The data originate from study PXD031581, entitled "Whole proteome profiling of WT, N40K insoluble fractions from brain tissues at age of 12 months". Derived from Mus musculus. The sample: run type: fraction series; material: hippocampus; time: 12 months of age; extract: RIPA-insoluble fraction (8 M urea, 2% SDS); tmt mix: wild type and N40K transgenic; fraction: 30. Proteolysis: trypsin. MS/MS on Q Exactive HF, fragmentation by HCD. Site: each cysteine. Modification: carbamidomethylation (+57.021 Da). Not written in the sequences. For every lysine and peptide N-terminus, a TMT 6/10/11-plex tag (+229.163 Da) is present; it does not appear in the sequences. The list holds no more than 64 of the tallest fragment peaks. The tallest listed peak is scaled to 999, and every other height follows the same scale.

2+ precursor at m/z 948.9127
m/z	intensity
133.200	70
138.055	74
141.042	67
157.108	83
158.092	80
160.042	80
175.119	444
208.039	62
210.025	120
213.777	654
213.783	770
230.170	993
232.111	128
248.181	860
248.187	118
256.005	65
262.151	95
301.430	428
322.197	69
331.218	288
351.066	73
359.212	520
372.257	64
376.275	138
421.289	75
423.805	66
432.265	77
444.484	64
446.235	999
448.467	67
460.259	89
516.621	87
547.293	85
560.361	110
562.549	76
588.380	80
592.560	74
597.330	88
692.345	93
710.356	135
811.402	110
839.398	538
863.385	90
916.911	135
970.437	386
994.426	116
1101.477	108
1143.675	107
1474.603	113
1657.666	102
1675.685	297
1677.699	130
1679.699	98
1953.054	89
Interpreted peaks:
175.119 y1
262.151 y2
359.212 b1
460.259 b2
547.293 b3
710.356 b4
839.398 b5
970.437 b6
1101.477 b7
157.108 y1-H2O
158.092 y1-NH3
863.385 y7-CH4SO
994.426 y8-CH4SO
1474.603 y12-CH4SO
692.345 b4-H2O
331.218 a1
432.265 a2
811.402 a5
916.911 precursor-CH4SO++
230.170 tag ion
Match: ETSYEMMM(+15.99)QCVSR
Assignment confidence: 90%
Competing matches: ETSYEMM(+15.99)MQCVSR (prob. 5%)
Same sequence; the site is what is uncertain.
Error: +1.0 ppm | Cleavages seen: 9 of 12 | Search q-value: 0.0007 | Measured neutral mass: 1895.811 Da